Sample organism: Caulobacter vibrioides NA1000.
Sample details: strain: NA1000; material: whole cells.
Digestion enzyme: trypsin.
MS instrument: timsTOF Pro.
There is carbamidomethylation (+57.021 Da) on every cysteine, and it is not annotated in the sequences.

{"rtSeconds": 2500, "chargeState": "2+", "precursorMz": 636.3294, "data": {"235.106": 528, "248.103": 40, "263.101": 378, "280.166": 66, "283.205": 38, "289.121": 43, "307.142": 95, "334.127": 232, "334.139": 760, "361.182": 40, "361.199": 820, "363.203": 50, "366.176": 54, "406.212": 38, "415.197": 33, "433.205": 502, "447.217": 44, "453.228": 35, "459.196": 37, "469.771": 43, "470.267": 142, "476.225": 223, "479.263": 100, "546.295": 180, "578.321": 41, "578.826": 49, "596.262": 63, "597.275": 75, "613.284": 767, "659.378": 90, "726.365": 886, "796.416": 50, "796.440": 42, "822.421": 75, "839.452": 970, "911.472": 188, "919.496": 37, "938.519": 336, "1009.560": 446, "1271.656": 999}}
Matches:
  DFAVLLHDWR, very strong
Modified residues: none
Chemical formula: C60H86N16O15
Monoisotopic mass: 1270.6459 Da
Precursor mass error: -1.3 ppm
Protein: Lysophospholipase L2 (CCNA_02336, A0A0H3CAE8)
Residues: 71-80
Precursor neutral mass: 1270.644 Da
Assignments:
361.199  y2
476.225  y3
613.284  y4
726.365  y5
839.452  y6
938.519  y7
469.771  y7++
1009.560  y8
578.826  y9++
263.101  b2
334.139  b3
433.205  b4
546.295  b5
659.378  b6
796.440  b7
911.472  b8
459.196  y3-NH3
596.262  y4-NH3
822.421  y6-NH3
415.197  b4-H2O
235.106  a2
1271.656  precursor
366.176  int. LHD
479.263  int. LLHD